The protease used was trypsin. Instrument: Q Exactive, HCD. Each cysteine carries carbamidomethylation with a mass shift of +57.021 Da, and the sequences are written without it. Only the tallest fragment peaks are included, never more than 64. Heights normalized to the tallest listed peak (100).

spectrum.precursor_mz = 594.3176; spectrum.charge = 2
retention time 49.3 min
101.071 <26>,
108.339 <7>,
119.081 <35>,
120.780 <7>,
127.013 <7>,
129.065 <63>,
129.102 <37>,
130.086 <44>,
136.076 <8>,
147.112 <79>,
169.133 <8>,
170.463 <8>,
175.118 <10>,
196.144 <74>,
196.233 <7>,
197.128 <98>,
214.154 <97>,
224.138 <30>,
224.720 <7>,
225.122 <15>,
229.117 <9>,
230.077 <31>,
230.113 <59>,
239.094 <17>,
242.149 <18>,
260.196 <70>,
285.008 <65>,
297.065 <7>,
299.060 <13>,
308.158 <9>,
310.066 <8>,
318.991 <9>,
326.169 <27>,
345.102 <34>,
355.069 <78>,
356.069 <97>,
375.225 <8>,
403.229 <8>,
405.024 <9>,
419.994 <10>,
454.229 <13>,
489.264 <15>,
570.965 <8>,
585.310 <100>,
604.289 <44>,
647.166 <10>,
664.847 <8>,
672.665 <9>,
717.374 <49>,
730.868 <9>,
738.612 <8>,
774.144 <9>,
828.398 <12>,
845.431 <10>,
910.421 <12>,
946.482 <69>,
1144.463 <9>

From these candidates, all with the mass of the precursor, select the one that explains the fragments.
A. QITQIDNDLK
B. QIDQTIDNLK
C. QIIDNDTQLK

Answer: A, QITQIDNDLK. Ion matches (b and y): 9 for A, 5 for B and 4 for C.

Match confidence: high, 99%
Peak assignments:
* 101.071 = a1
* 129.102 = y1-H2O
* 130.086 = y1-NH3
* 147.112 = y1
* 214.154 = a2
* 224.138 = b2-H2O
* 225.122 = b2-NH3
* 229.117 = int(ID)
* 230.077 = int(DN)
* 230.113 = int(TQ)
* 242.149 = b2
* 260.196 = y2
* 326.169 = b3-NH3
* 345.102 = int(DND)
* 375.225 = y3
* 454.229 = b4-NH3
* 489.264 = y4
* 585.310 = parent-H2O^2+
* 604.289 = y5
* 717.374 = y6
* 828.398 = y7-NH3
* 845.431 = y7
* 910.421 = b8-H2O
* 946.482 = y8